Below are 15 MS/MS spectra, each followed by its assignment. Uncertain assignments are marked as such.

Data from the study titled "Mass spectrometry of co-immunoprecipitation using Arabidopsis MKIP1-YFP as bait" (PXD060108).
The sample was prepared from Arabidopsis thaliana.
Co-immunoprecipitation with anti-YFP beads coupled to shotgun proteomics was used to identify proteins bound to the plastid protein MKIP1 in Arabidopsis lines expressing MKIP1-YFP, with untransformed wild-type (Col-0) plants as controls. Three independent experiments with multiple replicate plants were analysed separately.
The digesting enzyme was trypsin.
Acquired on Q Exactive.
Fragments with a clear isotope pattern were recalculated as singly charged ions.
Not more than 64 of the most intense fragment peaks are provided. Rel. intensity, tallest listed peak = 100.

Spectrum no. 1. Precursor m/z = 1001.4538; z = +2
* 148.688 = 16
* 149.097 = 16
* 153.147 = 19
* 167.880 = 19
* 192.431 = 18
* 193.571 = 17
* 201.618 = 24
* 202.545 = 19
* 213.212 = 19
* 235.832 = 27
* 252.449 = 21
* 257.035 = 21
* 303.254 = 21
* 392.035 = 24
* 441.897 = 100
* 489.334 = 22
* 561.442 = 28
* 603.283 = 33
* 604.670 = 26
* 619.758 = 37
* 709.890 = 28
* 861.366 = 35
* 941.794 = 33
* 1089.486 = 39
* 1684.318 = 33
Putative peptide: VVGENGEEVLDEENGEQR
Confidence in the match: 0.60
Peak assignments: 603.283 = y5, 861.366 = y7, 1089.486 = y9

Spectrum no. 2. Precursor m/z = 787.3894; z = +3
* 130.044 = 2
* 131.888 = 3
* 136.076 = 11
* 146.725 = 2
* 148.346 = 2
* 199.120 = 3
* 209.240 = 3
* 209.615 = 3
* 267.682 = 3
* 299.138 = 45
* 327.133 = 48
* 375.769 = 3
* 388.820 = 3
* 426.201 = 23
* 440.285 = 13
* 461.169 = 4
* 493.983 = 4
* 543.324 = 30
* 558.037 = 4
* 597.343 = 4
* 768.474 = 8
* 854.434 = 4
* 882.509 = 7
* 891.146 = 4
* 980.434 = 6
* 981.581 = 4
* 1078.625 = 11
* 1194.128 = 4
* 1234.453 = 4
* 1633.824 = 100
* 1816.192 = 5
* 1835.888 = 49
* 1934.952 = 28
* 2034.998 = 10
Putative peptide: YYVVSDPNDDNPVNPKPGTLR
Confidence in the match: 0.90
PTMs: none; Share of listed intensity explained: 80%
Peak assignments: 136.076 = Imm-Y, 299.138 = a2, 327.133 = b2, 426.201 = b3, 543.324 = y5, 768.474 = y7, 882.509 = y8, 981.581 = y9, 1078.625 = y10, 1633.824 = y15, 1835.888 = y17, 1934.952 = y18

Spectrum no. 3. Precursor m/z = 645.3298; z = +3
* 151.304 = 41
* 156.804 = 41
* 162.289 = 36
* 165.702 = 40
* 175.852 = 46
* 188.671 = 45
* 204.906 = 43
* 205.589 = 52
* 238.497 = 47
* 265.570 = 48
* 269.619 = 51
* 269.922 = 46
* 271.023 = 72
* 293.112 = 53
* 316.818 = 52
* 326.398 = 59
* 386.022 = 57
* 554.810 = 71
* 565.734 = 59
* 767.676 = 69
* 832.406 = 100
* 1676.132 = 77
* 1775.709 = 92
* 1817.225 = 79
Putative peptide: YEIVNGVVEVEGAAEEVK
Confidence in the match: 0.60
Peak assignments: 293.112 = b2, 832.406 = y8

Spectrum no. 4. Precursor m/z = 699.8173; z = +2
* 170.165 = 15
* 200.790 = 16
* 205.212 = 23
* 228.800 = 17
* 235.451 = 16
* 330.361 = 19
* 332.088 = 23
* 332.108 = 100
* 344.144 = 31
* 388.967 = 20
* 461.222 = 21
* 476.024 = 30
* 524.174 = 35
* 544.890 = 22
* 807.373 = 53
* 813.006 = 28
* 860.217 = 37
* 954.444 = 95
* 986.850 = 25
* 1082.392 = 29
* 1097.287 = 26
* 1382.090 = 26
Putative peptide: TDDLFDELDTSK
Confidence in the match: 0.90
PTMs: none; Share of listed intensity explained: 40%
Peak assignments: 332.108 = b3, 344.144 = internal-DDL, 807.373 = y7, 954.444 = y8

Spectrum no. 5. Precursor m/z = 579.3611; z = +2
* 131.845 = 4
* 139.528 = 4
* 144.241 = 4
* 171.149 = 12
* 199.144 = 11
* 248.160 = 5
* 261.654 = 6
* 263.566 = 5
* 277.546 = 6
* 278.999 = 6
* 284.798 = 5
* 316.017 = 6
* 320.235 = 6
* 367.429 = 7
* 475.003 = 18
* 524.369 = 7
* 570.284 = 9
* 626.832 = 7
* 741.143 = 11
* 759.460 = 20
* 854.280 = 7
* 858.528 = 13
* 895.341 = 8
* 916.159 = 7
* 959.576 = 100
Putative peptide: VVTVDGILLTK
Confidence in the match: 0.90
PTMs: none; Share of listed intensity explained: 55%
Peak assignments: 171.149 = a2, 199.144 = b2, 248.160 = y2, 759.460 = y7, 858.528 = y8, 959.576 = y9

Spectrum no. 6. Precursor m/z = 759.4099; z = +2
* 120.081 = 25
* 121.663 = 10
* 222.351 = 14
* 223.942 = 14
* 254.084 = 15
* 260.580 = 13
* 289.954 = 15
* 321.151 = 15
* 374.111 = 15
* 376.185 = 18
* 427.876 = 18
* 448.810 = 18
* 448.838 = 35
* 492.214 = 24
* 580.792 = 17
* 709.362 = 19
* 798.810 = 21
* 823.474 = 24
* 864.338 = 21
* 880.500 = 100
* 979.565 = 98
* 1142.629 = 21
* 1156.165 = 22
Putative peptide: DLFYVGPNNLPIR
Confidence in the match: 0.90
PTMs: none; Share of listed intensity explained: 48%
Peak assignments: 120.081 = Imm-F, 376.185 = b3, 823.474 = y7, 880.500 = y8, 979.565 = y9, 1142.629 = y10

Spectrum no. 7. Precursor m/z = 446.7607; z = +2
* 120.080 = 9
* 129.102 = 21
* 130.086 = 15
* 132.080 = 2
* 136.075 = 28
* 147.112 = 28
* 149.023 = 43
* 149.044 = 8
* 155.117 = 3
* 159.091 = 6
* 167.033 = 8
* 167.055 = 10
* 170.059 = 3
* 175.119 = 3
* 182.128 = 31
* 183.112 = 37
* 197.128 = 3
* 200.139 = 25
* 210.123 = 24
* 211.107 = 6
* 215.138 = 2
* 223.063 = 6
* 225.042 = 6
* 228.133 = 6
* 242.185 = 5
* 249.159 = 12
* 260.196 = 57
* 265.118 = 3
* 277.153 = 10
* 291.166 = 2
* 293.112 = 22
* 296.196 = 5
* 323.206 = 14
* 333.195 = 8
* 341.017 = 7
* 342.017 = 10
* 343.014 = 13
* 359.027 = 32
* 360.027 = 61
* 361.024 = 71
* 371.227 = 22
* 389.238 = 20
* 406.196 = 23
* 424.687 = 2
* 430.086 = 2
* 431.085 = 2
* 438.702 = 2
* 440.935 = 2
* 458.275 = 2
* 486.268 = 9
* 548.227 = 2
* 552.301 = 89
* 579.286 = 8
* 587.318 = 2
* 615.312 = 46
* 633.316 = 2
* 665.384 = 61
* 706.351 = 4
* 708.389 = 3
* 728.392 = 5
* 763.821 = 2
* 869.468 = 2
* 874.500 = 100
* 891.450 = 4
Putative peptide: QVIYELK
Confidence in the match: 0.95
PTMs: none; Share of listed intensity explained: 52%
Peak assignments: 129.102 = y1-H2O, 130.086 = y1-NH3, 136.075 = Imm-Y, 147.112 = y1, 200.139 = a2, 210.123 = b2-H2O, 211.107 = b2-NH3, 228.133 = b2, 242.185 = y2-H2O, 249.159 = internal-IY-CO, 260.196 = y2, 265.118 = internal-YE-CO, 277.153 = internal-IY, 293.112 = internal-YE, 323.206 = b3-H2O, 333.195 = y5++, 371.227 = y3-H2O, 389.238 = y3, 406.196 = internal-IYE, 486.268 = b4-H2O, 552.301 = y4, 615.312 = b5-H2O, 633.316 = b5, 665.384 = y5, 728.392 = b6-H2O

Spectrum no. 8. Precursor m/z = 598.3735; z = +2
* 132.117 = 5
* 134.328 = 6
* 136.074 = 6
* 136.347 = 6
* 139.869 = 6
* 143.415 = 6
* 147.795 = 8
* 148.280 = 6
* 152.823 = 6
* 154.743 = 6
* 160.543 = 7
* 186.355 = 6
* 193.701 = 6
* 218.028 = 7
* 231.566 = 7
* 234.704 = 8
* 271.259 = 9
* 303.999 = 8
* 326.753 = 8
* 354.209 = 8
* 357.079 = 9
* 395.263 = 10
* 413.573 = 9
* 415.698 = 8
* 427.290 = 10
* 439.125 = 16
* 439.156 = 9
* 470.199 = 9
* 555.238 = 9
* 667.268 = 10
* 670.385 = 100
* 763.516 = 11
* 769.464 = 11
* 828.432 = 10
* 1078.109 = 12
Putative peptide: ISILVPLTPSR
Confidence in the match: 0.60
Peak assignments: 427.290 = b4, 670.385 = y6, 769.464 = y7

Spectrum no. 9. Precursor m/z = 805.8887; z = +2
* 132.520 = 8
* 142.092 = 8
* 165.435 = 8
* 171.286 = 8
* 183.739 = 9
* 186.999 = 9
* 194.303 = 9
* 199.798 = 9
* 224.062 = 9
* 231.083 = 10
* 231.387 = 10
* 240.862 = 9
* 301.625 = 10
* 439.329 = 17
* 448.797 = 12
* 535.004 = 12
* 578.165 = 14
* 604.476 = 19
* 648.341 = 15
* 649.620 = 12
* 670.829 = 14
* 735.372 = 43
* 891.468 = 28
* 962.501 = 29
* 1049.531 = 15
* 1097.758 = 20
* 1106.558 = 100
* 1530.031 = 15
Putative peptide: GFNWGSAGVSTSVWR
Confidence in the match: 0.90
PTMs: none; Share of listed intensity explained: 48%
Peak assignments: 648.341 = y5, 735.372 = y6, 891.468 = y8, 962.501 = y9, 1049.531 = y10, 1106.558 = y11

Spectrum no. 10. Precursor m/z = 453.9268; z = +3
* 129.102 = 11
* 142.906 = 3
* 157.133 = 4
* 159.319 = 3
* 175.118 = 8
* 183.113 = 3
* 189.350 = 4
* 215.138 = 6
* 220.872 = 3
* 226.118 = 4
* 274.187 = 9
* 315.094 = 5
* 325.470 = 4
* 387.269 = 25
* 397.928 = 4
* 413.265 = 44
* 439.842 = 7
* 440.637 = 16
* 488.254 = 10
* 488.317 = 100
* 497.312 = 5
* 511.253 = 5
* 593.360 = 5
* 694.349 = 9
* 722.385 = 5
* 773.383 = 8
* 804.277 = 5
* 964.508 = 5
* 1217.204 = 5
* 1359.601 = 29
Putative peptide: KVEMLDGVTIVR
Confidence in the match: 0.99
PTMs: none; Share of listed intensity explained: 47%
Peak assignments: 175.118 = y1, 215.138 = internal-TI, 274.187 = y2, 387.269 = y3, 488.254 = b4, 488.317 = y4, 773.383 = b7

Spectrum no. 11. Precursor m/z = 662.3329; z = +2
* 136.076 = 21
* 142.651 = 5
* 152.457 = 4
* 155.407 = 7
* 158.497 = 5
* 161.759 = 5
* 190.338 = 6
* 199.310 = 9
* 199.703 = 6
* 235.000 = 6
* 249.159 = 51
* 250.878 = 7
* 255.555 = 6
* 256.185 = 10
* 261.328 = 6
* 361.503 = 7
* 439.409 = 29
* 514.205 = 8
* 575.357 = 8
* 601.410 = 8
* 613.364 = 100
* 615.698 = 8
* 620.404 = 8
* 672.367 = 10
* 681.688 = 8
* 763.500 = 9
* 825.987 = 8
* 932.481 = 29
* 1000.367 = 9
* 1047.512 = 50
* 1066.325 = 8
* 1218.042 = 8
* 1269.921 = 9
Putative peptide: LYDGFDPVLER
Confidence in the match: 0.90
PTMs: none; Share of listed intensity explained: 53%
Peak assignments: 136.076 = Imm-Y, 249.159 = a2, 613.364 = y5, 932.481 = y8, 1047.512 = y9

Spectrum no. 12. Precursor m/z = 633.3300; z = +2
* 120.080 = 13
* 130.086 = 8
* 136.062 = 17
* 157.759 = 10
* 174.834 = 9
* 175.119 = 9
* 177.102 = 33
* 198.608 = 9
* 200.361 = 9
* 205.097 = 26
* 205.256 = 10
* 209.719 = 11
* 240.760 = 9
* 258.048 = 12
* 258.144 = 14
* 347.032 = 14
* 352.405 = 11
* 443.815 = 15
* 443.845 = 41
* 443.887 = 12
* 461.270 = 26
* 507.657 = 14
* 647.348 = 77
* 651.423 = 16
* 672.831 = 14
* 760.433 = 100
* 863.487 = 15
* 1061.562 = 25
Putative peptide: GFSDVIWSVQK
Confidence in the match: 0.90
PTMs: none; Share of listed intensity explained: 56%
Peak assignments: 120.080 = Imm-F, 130.086 = y1-NH3, 177.102 = a2, 205.097 = b2, 258.144 = y2-NH3, 461.270 = y4, 647.348 = y5, 760.433 = y6, 1061.562 = y9

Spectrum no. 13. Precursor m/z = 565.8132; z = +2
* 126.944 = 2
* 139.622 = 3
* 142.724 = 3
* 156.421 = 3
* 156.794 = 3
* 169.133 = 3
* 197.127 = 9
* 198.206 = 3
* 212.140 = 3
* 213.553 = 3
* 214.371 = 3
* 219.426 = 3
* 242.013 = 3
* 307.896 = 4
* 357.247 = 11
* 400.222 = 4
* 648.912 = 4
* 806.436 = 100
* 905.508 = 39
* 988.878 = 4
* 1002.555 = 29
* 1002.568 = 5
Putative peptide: GAPVGSFSAPLK
Confidence in the match: 0.90
PTMs: none; Share of listed intensity explained: 68%
Peak assignments: 169.133 = internal-PV-CO, 197.127 = internal-PV, 357.247 = y3, 806.436 = y8, 905.508 = y9, 1002.568 = y10

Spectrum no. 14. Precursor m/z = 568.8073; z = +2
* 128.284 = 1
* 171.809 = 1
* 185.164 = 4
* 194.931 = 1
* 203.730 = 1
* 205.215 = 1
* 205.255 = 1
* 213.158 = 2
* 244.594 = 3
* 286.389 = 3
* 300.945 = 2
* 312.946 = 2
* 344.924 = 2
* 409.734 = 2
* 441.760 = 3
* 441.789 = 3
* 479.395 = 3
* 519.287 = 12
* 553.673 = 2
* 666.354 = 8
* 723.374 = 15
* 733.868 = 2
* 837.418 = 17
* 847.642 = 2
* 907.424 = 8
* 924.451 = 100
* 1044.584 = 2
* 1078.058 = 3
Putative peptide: VLSNGFSSLGR
Confidence in the match: 0.99
PTMs: none; Share of listed intensity explained: 80%
Peak assignments: 185.164 = a2, 213.158 = b2, 519.287 = y5, 666.354 = y6, 723.374 = y7, 837.418 = y8, 907.424 = y9-NH3, 924.451 = y9

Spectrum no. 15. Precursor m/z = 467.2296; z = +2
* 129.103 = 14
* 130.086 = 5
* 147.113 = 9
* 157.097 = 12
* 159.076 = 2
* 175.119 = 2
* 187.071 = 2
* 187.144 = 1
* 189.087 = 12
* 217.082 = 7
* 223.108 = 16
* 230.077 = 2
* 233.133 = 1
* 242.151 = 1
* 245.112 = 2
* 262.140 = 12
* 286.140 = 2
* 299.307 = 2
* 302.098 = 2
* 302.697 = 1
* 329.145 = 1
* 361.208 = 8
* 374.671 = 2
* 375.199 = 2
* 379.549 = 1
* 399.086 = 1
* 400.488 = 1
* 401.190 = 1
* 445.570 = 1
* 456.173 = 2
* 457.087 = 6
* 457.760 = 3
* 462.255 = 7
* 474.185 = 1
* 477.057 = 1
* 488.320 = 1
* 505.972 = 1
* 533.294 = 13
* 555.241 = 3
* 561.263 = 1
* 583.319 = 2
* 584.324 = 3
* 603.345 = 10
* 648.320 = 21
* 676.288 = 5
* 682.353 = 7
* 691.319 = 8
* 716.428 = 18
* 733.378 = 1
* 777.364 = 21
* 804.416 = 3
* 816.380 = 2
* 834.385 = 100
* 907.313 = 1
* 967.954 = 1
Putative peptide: VGEDATVDK
Confidence in the match: 0.99
PTMs: none; Share of listed intensity explained: 64%
Peak assignments: 129.103 = a2, 130.086 = y1-NH3, 147.113 = y1, 157.097 = b2, 159.076 = internal-GE-CO, 187.071 = internal-GE, 245.112 = y2-NH3, 262.140 = y2, 286.140 = b3, 302.098 = internal-GED, 361.208 = y3, 462.255 = y4, 533.294 = y5, 555.241 = b6-H2O, 648.320 = y6, 777.364 = y7, 816.380 = y8-H2O, 834.385 = y8